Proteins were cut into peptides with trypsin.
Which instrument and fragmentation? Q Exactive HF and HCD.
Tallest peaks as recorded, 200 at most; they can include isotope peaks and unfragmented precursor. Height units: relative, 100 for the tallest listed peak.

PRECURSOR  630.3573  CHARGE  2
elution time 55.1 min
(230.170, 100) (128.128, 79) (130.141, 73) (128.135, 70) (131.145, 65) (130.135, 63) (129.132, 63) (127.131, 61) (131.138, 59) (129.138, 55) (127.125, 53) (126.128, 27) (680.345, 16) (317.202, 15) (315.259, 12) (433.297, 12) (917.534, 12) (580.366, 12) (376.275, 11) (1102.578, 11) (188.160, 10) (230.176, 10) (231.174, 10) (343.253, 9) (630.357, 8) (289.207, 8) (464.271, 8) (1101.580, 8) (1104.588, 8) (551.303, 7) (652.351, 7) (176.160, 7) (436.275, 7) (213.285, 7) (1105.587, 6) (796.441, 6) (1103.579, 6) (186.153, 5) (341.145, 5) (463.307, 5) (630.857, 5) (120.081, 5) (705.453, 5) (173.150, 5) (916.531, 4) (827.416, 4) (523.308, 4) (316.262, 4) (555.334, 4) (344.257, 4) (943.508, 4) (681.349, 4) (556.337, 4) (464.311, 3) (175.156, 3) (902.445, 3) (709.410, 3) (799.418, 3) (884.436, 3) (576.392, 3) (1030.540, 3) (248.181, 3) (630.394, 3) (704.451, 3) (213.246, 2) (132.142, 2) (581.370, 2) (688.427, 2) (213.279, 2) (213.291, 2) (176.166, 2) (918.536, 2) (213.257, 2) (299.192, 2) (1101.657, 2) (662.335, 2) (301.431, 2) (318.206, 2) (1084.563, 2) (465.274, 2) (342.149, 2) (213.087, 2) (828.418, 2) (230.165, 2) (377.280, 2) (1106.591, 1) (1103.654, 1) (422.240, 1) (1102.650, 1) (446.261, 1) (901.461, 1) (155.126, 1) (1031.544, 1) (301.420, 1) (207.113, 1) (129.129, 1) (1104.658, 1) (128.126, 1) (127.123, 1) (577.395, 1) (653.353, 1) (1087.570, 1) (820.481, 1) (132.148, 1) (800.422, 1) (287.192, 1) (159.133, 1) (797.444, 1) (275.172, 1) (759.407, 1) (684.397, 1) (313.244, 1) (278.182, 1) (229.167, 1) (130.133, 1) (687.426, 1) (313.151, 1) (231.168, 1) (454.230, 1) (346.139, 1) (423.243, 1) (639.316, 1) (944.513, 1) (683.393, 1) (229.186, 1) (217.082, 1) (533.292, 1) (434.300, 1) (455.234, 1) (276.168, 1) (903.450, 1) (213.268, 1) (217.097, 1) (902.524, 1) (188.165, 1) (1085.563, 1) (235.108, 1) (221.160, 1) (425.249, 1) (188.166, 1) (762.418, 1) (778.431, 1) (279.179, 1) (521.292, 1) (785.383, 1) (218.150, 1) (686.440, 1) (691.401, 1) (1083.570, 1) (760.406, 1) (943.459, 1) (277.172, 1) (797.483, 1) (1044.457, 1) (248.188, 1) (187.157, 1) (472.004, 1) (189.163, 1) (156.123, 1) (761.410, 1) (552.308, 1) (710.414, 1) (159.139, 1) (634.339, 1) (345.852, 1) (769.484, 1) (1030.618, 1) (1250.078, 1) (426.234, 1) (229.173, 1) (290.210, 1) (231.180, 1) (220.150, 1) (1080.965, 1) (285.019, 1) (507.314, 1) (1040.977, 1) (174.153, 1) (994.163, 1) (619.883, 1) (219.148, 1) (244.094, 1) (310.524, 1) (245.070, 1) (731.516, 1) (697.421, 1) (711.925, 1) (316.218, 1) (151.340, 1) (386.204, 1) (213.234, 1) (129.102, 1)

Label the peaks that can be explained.
376.275 is y1 +K(+229.16) | 433.297 is y2 +G | 580.366 is y3 +F | 709.410 is y4 +E | 796.441 is y5 +S | 943.508 is y6 +F | 317.202 is b1 +(+229.16)-S | 464.271 is b2 +F | 551.303 is b3 +S | 680.345 is b4 +E | 827.416 is b5 +F | 884.436 is b6 +G | 691.401 is y4-18 | 778.431 is y5-18 | 446.261 is b2-18 | 533.292 is b3-18 | 662.335 is b4-18 | 289.207 is a1 | 436.275 is a2 | 523.308 is a3 | 652.351 is a4 | 799.418 is a5 | 630.357 is p^2+ | 120.081 is imm F | 230.170 is tag ion | 126.128 is tag reporter | 127.123 is tag reporter | 127.125 is tag reporter | 127.131 is tag reporter | 128.126 is tag reporter | 128.128 is tag reporter | 128.135 is tag reporter | 129.129 is tag reporter | 129.132 is tag reporter | 129.138 is tag reporter | 130.133 is tag reporter | 130.135 is tag reporter | 130.141 is tag reporter | 131.138 is tag reporter | 131.145 is tag reporter | 132.142 is tag reporter isotope | 132.148 is tag reporter isotope | 231.174 is tag ion isotope | 290.210 is a1 isotope | 318.206 is b1 isotope | 377.280 is y1 isotope | 434.300 is y2 isotope | 465.274 is b2 isotope | 552.308 is b3 isotope | 581.370 is y3 isotope | 630.857 is p^2+ isotope | 653.353 is a4 isotope | 681.349 is b4 isotope | 710.414 is y4 isotope | 797.444 is y5 isotope | 800.422 is a5 isotope | 828.418 is b5 isotope | 944.513 is y6 isotope

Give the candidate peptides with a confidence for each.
{"(+229.16)-SFSEFGK(+229.16)": "very high"}
Probably co-isolated: (+229.16)-LPDQLSK(+229.16) [z=2] - 463.307 is y2 | 555.334 is b3 | 576.392 is y3 | 683.393 is b4 | 704.451 is y4 | 916.531 is y6